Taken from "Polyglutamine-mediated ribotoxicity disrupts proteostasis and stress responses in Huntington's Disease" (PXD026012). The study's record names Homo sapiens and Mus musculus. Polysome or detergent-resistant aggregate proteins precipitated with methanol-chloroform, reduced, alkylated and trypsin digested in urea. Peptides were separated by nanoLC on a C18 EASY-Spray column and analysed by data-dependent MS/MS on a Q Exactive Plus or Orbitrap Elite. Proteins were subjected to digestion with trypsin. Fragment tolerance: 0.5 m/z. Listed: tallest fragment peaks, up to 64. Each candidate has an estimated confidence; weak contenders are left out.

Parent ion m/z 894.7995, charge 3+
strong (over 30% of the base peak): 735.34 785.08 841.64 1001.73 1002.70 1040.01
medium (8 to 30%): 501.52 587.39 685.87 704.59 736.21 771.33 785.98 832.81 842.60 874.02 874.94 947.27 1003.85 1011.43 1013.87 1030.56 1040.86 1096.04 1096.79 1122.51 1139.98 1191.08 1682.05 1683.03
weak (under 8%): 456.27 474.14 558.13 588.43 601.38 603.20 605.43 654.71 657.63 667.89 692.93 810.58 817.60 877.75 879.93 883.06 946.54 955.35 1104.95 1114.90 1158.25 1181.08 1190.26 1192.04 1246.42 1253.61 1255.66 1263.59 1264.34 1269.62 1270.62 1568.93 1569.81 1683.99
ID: (+43.01)-IFTSIGEDYDERVLPSITTEILK
Confidence in the match: 0.85
Other contenders: something else 0.15
Chemical formula: C120H192N28O41
Precursor error: -1.2 ppm
Explained intensity: 64%
Bond coverage: 12 of 22
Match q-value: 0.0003
Source protein: Prohibitin 1 (PHB1, P35232)
Protein positions: 106-128
Taxon: Homo sapiens
Measured neutral mass: 2681.377 Da
Stretches of unproven order: I1-F2, D8-E11, P15-S16, T18-K23
Fragment ions: y6 = 704.59, y7 = 817.60, y9 = 1001.73, y9 2+ = 501.52, y10 = 1114.90, y10 2+ = 558.13, y12 2+ = 685.87, y16 2+ = 946.54, y17 2+ = 1011.43, y18 2+ = 1040.01, y19 2+ = 1096.04, y20 2+ = 1139.98, y21 2+ = 1190.26, b5 = 605.43, b11 2+ = 657.63, b12 2+ = 735.34, b13 = 1568.93, b13 2+ = 785.08, b14 = 1682.05, b14 2+ = 841.64, b14-H2O 2+ = 832.81, b5-H2O or y15-H2O 3+ = 587.39, y9 13C = 1002.70, b13 13C = 1569.81, b14 13C = 1683.03